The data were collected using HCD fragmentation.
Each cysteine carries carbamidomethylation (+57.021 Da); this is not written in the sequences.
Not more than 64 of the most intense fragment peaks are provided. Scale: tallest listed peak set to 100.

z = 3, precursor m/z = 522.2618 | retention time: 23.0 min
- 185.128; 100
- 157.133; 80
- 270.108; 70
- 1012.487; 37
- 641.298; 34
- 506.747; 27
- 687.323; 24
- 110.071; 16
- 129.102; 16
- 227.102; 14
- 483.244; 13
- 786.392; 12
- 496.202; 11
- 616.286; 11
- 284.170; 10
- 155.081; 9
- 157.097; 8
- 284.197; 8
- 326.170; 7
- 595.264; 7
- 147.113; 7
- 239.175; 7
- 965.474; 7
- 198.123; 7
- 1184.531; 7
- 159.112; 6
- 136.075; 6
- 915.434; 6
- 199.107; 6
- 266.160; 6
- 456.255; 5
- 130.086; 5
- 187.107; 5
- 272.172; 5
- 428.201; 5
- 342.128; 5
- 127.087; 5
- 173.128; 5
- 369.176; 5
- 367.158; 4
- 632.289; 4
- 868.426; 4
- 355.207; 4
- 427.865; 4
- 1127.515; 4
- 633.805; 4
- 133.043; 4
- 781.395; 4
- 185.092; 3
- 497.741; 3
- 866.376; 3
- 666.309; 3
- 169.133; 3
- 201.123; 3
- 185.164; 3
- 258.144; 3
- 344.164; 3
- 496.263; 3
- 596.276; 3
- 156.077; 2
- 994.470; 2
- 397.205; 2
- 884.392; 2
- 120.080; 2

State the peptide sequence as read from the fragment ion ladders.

Since the precursor at m/z 522.2618 has charge 3+, its neutral mass is 1563.764 Da.

y ions read from the C-terminal end; the starting point is water plus a proton (19.018):
y1 147.113: +128.095 = K
y2 284.170: +137.057 = H
y3 355.207: +71.037 = A
y4 456.255: +101.048 = T
y5 616.286: +160.031 = C(+57.02)
y6 687.323: +71.037 = A
y7 786.392: +99.069 = V
y8 915.434: +129.042 = E
y9 1012.487: +97.053 = P
y10 1127.515: +115.028 = D
y11 1184.531: +57.016 = G
Last y ion to whole peptide (MH+): 380.24 = an open gap

The b series is read from the N-terminus and starts from a proton (1.007):
b2 185.128: +184.121 = a mass that would fit A + L/I
b3 284.197: +99.069 = V

b 284.197 plus y 1184.531 differs from the neutral mass plus two protons by 97.05 = P

What the steps support is <gap 184.121>VPGDPEVACTAHK; they leave the rest open.

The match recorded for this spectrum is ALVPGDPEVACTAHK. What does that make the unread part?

184.121 = AL (calculated 184.121)
Whole peptide: calculated 1563.772 Da, measured 1563.764.

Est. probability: 0.90
Peak assignments: 147.113 = y1, 284.170 = y2, 355.207 = y3, 456.255 = y4, 616.286 = y5, 687.323 = y6, 344.164 = y6^2, 786.392 = y7, 915.434 = y8, 1012.487 = y9, 506.747 = y9^2, 1127.515 = y10, 1184.531 = y11, 641.298 = y12^2, 427.865 = y12^3, 185.128 = b2, 284.197 = b3, 129.102 = y1-18, 130.086 = y1-17, 266.160 = y2-18, 994.470 = y9-18, 497.741 = y9-18^2, 632.289 = y12-18^2, 157.133 = a2, 127.087 = int. PG-28, 155.081 = int. PG, 199.107 = int. PE-28, 227.102 = int. PE, 270.108 = int. PGD, 326.170 = int. PEV, 342.128 = int. DPE, 367.158 = int. PGDP, 369.176 = int. VPGD, 397.205 = int. PEVA, 496.202 = int. PGDPE, 110.071 = imm H, 133.043 = imm C(cam), 428.201 = y12^3+i